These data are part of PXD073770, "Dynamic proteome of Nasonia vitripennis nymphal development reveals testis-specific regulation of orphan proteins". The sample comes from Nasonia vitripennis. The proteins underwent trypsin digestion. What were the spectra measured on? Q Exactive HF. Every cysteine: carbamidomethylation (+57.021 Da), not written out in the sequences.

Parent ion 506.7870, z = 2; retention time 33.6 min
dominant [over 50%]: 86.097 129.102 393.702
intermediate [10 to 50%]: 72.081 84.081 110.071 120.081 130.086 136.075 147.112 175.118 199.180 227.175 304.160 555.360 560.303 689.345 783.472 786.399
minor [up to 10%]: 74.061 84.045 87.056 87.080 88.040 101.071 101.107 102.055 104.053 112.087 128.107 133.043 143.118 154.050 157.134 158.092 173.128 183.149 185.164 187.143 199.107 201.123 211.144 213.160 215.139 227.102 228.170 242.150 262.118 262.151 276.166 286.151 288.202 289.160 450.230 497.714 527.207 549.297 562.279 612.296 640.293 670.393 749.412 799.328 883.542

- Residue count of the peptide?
  Its length is 9 residues.

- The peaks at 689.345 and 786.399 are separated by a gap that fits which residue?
  A difference of 97.054 is observed; it matches proline (P), residue mass 97.053.

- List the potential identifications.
  LIPEGENIK [confident, 98%]

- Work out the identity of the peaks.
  {"imm(E-H2O)": 84.045, "imm(K-NH3)": 84.081, "imm(L/I)": 86.097, "imm(N)": 87.056, "imm(K)": 101.107, "imm(E)": 102.055, "y1-H2O": 129.102, "y1-NH3": 130.086, "y1": 147.112, "a2": 199.180, "b2": 227.175, "y7++": 393.702, "int(PEGEN)": 527.207, "y5": 560.303, "int(PEGENI)": 640.293, "y6": 689.345, "y7": 786.399}

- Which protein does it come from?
  Protein kinase C (100116629, A0A7M7LQG2), residues 207 to 215.

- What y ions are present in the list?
  y1, y5, y6 and y7.

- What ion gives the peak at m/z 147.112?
  You are looking at y1 at m/z 147.112, which corresponds to the last residue (K), charge 1+.

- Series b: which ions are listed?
  b2.